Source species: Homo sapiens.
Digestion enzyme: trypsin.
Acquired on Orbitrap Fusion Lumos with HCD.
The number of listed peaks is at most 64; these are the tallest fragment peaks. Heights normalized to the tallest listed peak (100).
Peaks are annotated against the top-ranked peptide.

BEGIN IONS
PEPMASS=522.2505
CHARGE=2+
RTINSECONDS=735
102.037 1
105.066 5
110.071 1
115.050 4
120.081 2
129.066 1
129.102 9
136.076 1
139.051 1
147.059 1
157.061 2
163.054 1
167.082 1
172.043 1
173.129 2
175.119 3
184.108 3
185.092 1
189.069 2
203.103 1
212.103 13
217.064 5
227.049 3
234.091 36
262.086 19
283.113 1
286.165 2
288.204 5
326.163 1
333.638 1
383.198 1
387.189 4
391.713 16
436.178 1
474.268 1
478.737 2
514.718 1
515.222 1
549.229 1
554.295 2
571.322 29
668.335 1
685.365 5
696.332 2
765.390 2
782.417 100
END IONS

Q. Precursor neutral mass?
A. Multiplying (m/z − 1.00728) by 2 gives a neutral mass of 1042.486 Da.

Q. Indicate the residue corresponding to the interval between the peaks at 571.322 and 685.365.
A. The step is 114.043; asparagine (N) has residue mass 114.043 and matches it.

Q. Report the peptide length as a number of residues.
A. Its length is 9 residues.

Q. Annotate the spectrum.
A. 175.119 [y1 +R] | 288.204 [y2 +I] | 474.268 [y4 +GE] | 571.322 [y5 +P] | 286.165 [y5^2] | 685.365 [y6 +N] | 782.417 [y7 +P] | 391.713 [y7^2] | 478.737 [y8^2 +C[+71.0371]] | 262.086 [b2 +SC[+71.0371]] | 554.295 [y5-NH3] | 668.335 [y6-NH3] | 765.390 [y7-NH3] | 383.198 [y7-NH3^2] | 234.091 [a2] | 184.108 [internal PN-CO] | 212.103 [internal PN]

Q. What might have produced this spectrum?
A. SC[+71.0371]PNPGEIR
Posterior probability: 90%
Not ruled out: -

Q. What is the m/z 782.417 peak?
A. The peak at m/z 782.417 comes from y7, that is, the last 7 residues (PNPGEIR), charge 1+.

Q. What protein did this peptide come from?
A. Complement decay-accelerating factor (CD55, P08174), residues 162 to 170.